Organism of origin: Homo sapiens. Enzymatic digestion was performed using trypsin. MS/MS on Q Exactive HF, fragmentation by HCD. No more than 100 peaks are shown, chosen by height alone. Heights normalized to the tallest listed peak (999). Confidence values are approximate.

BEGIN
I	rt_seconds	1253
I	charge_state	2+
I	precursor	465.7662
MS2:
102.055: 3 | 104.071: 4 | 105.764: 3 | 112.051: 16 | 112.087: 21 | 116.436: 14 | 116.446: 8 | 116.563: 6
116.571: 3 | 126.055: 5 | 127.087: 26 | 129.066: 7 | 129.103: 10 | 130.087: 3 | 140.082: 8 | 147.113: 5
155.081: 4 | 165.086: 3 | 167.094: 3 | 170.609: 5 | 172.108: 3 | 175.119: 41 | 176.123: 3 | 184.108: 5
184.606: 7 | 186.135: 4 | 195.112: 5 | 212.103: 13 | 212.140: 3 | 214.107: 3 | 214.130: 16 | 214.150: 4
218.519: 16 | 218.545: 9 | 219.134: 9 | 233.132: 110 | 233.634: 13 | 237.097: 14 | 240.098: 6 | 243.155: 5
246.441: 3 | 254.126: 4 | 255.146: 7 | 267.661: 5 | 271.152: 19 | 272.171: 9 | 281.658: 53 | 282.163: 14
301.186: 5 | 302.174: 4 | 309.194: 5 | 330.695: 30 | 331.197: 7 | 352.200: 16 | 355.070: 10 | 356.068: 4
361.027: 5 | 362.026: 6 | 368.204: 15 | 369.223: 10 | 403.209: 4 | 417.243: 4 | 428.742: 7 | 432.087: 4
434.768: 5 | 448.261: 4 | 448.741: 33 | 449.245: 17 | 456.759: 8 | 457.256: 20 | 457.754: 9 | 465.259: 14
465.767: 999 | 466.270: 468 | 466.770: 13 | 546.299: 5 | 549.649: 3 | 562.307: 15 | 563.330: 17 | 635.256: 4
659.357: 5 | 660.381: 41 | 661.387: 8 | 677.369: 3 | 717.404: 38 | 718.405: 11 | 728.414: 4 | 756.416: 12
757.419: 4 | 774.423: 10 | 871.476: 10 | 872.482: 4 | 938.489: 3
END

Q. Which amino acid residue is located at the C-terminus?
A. Arginine, written R.

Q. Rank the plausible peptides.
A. (cam)-RGPPPPPR (85%)

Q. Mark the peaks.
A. 112.087: imm(R-NH3) | 127.087: int(GP-CO) | 155.081: int(GP) | 175.119: y1 | 176.123: y1 M+1 | 186.135: a1 | 195.112: int(PP) | 214.130: b1 | 233.132: b4²⁺ | 233.634: b4²⁺ M+1 | 243.155: a2 | 254.126: b2-NH3 | 255.146: y2-NH3 | 271.152: b2 | 272.171: y2 | 281.658: b5²⁺ | 282.163: b5²⁺ M+1 | 330.695: y6²⁺ | 331.197: y6²⁺ M+1 | 352.200: y3-NH3 | 368.204: b3 | 369.223: y3 | 456.759: prec-H2O²⁺ | 457.256: prec-NH3²⁺ | 457.754: prec-NH3²⁺ M+1 | 465.767: prec²⁺ | 466.270: prec²⁺ M+1 | 466.770: prec²⁺ M+2 | 546.299: y5-NH3 | 562.307: b5 | 563.330: y5 | 659.357: b6 | 660.381: y6 | 661.387: y6 M+1 | 717.404: y7 | 718.405: y7 M+1 | 728.414: a7 | 756.416: b7 | 757.419: b7 M+1

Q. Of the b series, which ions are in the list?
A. b1, b2, b3, b4, b5, b6 and b7.

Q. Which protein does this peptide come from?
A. Transcription elongation regulator 1 (TCERG1, O14776), residues 57 to 64; the same sequence is also encoded elsewhere (other genes: 2).

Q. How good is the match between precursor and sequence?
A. We calculate m/z 465.7670, so the error is -1.8 ppm.

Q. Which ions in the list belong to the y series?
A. y1, y2, y3, y5, y6 and y7.